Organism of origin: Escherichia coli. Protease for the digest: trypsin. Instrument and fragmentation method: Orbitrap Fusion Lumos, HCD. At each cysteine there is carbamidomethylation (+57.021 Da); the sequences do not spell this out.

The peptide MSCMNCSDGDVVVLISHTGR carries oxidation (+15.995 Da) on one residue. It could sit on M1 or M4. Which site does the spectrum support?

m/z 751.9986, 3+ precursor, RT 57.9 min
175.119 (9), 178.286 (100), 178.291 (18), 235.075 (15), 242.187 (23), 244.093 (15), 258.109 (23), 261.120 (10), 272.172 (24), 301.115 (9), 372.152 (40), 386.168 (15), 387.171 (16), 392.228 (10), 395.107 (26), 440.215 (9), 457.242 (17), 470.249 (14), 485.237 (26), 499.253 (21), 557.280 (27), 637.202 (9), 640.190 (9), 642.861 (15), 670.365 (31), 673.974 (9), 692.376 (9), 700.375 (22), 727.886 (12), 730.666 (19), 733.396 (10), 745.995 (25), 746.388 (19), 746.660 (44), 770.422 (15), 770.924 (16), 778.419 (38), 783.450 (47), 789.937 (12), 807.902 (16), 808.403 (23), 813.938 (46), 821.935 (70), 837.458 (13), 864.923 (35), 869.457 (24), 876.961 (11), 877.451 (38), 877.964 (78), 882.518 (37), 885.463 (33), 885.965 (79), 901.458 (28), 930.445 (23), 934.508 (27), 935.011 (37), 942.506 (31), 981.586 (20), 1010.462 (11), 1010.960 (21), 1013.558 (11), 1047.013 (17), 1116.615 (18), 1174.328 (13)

A fit to b_2 at 235.075, b_3 at 395.107 and y_17++ at 930.445 is obtained with M1 and not with M4. The peptide is M[+15.9949]SCMNCSDGDVVVLISHTGR; the site is M1.

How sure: secure, 99%
Peak identities: y_7 = 783.450; y_8 = 882.518; y_16++ = 864.923; y_6 = 670.365; y_5 = 557.280; b_3 = 395.107; p-H2O+++ = 745.995; y_15++ isotope = 808.403; y_17++ = 930.445; y_18++ isotope = 1010.960; y_9 = 981.586; p-CH4SO+++ = 730.666; y_15++ = 807.902; b_2 = 235.075; y_4 = 470.249; b_10 = 1174.328; y_14++ = 727.886; y_18++ = 1010.462; y_7++ = 392.228; y_18+++ = 673.974; y_1 = 175.119; b_5 = 640.190
Apparently also in the isolation window: AGDQIQSGVDAAIKPGNTLPM[+15.9949]R (3+, m/z 752.39): b_3 = 244.093; b_4 = 372.152; b_5 = 485.237; y_8 = 901.458